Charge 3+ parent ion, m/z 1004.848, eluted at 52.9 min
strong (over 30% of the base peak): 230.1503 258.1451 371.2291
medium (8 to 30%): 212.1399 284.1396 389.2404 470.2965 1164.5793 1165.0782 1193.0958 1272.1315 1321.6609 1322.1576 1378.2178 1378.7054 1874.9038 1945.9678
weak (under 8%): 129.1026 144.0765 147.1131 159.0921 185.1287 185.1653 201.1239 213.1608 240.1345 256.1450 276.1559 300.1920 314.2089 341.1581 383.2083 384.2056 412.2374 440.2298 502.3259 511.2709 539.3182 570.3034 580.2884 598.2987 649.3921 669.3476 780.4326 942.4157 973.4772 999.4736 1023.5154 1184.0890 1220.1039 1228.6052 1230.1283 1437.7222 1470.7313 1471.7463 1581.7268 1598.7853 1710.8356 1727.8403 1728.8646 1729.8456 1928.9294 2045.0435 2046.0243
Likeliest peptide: [Carbamidomethyl]-SIIVSAGPWVAFEQSNFRGEMFILEK
How sure: 0.70
Competing matches: none found
Neutral mass: 3011.522 Da
Fragment assignments:
230.1503: a2
258.1451: b2
371.2291: b3
1322.1576: y23²⁺ iso1
1272.1315: y22²⁺
1945.9678: y16
1193.0958: y20²⁺
389.2404: y3
1165.0782: y19²⁺ iso1
1321.6609: y23²⁺
470.2965: b4
1378.2178: y24²⁺
284.1396: internal-PW
1874.9038: y15
1164.5793: y19²⁺
1228.6052: y21²⁺
240.1345: b2-H2O
502.3259: y4
1598.7853: y13
276.1559: y2
185.1653: internal-IV-CO
1471.7463: y12 iso1
256.1450: internal-PW-CO
1727.8403: y14
383.2083: internal-PWV
539.3182: b5-H2O
159.0921: imm(W)
1928.9294: y16-NH3
213.1608: internal-IV
973.4772: y16²⁺
649.3921: y5
440.2298: internal-GPWV
780.4326: y6
1470.7313: y12
147.1131: y1
129.1026: y1-H2O
2045.0435: y17
300.1920: internal-IVS
1710.8356: y14-NH3
1184.0890: y20-H2O²⁺
1220.1039: y21-NH3²⁺

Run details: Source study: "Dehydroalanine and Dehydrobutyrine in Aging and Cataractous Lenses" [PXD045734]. This sample is of Homo sapiens origin. Recorded for this sample: material: lens fiber cells; extract: urea-insoluble fraction. Digestion protease: trypsin. The fragmentation method was HCD, and the measurements were made on Q Exactive.